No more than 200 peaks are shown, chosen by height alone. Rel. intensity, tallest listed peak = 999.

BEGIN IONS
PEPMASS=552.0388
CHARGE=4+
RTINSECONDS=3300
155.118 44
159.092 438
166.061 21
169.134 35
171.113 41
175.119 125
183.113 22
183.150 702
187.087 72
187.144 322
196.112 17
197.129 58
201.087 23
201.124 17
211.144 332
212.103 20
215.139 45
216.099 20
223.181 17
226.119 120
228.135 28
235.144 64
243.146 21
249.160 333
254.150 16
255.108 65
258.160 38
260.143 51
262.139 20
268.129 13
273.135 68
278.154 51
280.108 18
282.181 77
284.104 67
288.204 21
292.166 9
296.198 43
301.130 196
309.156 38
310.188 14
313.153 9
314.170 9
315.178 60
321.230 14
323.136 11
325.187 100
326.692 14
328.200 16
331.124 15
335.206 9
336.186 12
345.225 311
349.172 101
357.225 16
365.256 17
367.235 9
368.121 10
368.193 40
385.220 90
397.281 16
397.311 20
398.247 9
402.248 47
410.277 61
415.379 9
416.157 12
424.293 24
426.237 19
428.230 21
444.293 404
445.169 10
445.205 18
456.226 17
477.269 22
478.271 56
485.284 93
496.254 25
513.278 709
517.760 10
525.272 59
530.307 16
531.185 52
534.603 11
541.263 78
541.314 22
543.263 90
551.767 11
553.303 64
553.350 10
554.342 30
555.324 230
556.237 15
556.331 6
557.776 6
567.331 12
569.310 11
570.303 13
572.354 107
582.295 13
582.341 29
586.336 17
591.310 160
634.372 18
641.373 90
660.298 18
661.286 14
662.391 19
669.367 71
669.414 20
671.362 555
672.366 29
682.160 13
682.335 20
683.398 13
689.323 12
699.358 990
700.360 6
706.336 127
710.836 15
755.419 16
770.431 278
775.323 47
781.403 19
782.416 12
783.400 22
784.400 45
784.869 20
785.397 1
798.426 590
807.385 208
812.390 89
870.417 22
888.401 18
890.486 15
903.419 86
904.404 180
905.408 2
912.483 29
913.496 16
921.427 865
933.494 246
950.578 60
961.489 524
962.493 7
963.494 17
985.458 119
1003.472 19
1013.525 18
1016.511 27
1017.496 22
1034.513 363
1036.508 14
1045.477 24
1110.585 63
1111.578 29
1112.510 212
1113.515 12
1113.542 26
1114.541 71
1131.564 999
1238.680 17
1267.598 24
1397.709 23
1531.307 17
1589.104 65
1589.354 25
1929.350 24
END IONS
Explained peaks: y2 = 262.139 | y3 = 349.172 | y4 = 477.269 | y5 = 591.310 | y6 = 706.336 | y7 = 807.385 | y8 = 921.427 | y9 = 1034.513 | y9 2+ = 517.760 | y10 = 1131.564 | b3 = 385.220 | b4 = 513.278 | b5 = 699.358 | b6 = 798.426 | b7 = 961.489 | y8-H2O = 903.419 | y8-NH3 = 904.404 | y10-NH3 = 1114.541 | y10-NH3 2+ = 557.776 | b2-NH3 = 255.108 | b3-NH3 = 368.193 | b4-NH3 = 496.254 | b5-NH3 = 682.335 | b6-NH3 = 781.403 | b16-H2O 2+ = 963.494 | a3 = 357.225 | a4 = 485.284 | a5 = 671.362 | a6 = 770.431 | a7 = 933.494 | internal IP-CO = 183.150 | internal IP = 211.144 | internal NT = 216.099 | internal LN = 228.135 | internal NK = 243.146 | internal PLN = 325.187 | internal NTD = 331.124 | internal PLNT = 426.237 | internal LQW = 428.230 | internal NTDN = 445.169 | internal DNKS = 445.205 | internal PLNTD = 541.263 | immonium W = 159.092 | a5 iso1 = 672.366 | b5 iso1 = 700.360 | y8-NH3 iso1 = 905.408 | b7 iso1 = 962.493
Match: DRLQWVYIPLNTDNKSDK [secure, 99%]
Molecular formula: C98H153N27O31 | Mass error: +1.6 ppm | Intensity explained: 63% | Cleavages seen: 14 of 17 | Residues whose order the peaks leave open: D1-L3, D17-K18
Likely co-fragmented peptide: YHDDIRPTNPPNFLKPLAPQVGLR (5+), giving y1 = 175.119 | y2 = 288.204 | b2 = 301.130 | y3 = 345.225 | b3 = 416.157 | y4 = 444.293 | b4 = 531.185 | y5 = 572.354 | y9 = 950.578 | b9 = 1112.510

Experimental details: The sample was sourced from Schistosoma mansoni. Recorded for this sample: material: esophageal fragment; time: adult, 45 days after mouse infection. Peptides were generated by digestion with trypsin.